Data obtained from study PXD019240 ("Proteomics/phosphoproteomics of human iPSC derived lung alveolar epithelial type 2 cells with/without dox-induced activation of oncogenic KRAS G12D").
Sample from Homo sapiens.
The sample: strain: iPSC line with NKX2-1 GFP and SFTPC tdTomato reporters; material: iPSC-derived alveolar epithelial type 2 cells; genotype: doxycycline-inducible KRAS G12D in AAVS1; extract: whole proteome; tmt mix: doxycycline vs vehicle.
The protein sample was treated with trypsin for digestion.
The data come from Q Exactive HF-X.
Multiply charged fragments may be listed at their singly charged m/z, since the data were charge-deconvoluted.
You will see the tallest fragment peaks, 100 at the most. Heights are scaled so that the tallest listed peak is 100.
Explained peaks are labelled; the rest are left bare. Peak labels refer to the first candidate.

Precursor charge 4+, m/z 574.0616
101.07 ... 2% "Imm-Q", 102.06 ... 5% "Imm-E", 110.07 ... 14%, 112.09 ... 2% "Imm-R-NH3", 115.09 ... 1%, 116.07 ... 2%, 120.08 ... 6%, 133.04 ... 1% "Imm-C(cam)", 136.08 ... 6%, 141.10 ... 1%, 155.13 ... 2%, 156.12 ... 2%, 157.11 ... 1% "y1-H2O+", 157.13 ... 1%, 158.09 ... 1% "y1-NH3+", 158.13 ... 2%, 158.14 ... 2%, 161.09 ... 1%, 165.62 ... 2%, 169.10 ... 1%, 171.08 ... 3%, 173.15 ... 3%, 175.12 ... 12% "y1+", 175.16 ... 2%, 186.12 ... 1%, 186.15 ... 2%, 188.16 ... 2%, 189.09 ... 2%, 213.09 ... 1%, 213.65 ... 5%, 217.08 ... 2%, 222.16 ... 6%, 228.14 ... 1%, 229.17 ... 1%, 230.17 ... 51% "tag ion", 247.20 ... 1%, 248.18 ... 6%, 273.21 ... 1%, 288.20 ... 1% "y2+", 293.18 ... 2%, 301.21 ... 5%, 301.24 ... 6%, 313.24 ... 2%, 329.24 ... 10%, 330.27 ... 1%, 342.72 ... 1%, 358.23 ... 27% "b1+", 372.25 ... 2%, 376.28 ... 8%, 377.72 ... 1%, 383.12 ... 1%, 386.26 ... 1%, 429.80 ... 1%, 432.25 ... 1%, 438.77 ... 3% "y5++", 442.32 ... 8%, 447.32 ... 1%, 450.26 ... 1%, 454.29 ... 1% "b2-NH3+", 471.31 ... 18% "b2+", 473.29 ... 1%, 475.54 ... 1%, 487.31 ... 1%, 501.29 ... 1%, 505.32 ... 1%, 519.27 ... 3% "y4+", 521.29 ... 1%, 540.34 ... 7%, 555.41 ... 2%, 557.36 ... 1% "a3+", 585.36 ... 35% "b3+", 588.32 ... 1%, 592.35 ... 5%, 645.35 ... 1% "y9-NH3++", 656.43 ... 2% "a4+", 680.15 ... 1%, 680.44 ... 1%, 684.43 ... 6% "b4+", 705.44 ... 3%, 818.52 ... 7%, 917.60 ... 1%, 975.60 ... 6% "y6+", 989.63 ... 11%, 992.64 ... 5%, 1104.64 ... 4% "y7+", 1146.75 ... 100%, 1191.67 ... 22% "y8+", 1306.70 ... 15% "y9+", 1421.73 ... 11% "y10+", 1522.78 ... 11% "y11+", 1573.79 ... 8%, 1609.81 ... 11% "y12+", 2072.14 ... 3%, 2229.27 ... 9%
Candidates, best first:
* [TMT6plex]-QINVSTDDSEVK[TMT6plex]AC[Carbamidomethyl]LR [0.99]
Modified residues: a TMT 6/10/11-plex tag on the N-terminus, a TMT 6/10/11-plex tag on K12 and carbamidomethylation on C14
Formula: C90[13C]8H167N25[15N]2O33S
Calculated monoisotopic mass: 2292.2149 Da
Mass error: +1.0 ppm
Intensity explained: 45%
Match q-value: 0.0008
Protein's organism: Homo sapiens
Observed mass: 2292.217 Da